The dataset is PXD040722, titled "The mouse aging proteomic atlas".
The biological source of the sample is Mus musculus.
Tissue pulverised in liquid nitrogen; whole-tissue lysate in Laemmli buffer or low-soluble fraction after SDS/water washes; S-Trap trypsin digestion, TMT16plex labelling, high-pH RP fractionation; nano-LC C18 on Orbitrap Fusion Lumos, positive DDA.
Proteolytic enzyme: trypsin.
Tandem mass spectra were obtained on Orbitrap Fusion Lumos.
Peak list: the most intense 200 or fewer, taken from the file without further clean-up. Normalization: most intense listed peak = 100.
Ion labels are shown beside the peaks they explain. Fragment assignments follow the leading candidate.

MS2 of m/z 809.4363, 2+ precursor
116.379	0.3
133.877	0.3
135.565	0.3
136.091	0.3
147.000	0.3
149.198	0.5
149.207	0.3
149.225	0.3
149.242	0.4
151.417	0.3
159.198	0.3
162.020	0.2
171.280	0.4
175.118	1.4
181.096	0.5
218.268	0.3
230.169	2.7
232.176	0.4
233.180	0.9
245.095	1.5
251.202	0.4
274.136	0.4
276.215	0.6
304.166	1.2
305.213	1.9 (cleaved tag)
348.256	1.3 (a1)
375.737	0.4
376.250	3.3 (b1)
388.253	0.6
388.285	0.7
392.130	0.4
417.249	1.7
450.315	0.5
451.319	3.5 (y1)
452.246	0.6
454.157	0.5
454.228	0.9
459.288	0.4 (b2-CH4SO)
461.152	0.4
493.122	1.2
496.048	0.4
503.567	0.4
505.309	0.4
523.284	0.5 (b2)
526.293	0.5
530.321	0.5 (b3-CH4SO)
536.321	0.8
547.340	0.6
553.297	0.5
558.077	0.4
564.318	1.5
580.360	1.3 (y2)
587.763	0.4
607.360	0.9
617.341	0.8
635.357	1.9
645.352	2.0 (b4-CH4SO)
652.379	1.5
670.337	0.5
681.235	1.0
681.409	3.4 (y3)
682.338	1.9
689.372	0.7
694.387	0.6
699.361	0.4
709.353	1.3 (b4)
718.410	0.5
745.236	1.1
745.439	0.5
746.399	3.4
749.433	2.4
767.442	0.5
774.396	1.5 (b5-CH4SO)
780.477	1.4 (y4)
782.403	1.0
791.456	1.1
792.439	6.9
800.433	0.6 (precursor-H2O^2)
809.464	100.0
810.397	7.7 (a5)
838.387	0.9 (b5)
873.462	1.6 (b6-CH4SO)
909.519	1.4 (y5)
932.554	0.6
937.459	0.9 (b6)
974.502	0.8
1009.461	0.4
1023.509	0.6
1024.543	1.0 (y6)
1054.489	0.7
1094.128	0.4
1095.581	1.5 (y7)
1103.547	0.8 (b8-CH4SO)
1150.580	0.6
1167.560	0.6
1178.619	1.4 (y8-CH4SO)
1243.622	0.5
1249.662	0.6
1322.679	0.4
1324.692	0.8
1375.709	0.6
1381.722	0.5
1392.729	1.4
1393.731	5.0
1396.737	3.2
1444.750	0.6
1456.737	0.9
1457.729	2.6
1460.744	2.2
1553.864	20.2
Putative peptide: (tmtpro)-AM(ox)ADEVTEK(tmtpro)
Conf.: 99%
Chemical formula: C56[13C]14H118N12[15N]4O24S
Bond coverage: 8 of 8
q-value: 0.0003
Protein's organism: Mus musculus
Observed mass: 1616.858 Da